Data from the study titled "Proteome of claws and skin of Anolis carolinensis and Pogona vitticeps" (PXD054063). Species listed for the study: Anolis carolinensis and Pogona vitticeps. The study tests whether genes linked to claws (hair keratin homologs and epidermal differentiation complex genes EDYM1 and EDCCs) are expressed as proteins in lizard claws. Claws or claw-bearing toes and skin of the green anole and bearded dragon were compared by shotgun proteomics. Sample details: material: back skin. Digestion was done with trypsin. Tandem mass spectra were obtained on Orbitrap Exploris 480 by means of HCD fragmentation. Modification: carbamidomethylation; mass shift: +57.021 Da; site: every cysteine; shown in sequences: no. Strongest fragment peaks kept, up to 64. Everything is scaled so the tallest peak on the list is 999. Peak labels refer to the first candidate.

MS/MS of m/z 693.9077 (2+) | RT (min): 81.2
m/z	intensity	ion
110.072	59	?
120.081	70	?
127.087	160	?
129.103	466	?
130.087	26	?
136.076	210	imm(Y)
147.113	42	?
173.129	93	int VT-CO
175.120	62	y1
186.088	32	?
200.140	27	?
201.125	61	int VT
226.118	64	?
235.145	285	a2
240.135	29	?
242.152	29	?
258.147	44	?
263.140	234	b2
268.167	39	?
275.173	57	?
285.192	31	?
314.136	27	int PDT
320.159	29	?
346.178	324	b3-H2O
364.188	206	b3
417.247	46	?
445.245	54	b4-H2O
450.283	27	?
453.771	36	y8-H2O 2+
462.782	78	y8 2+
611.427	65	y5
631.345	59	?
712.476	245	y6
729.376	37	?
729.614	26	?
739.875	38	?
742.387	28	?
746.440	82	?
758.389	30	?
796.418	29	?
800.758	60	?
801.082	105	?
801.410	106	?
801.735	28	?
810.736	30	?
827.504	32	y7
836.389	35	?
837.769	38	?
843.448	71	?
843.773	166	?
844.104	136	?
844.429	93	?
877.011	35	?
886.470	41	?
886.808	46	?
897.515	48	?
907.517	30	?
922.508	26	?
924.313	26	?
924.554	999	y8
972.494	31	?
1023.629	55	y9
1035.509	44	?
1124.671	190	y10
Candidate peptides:
- YVTVPDTPIIIR 99%
Intensity explained: 54%; Bonds covered: 7 of 11; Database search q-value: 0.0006; Taxon: Pogona vitticeps; Stretches of unproven order: Y1-V2, P8-I11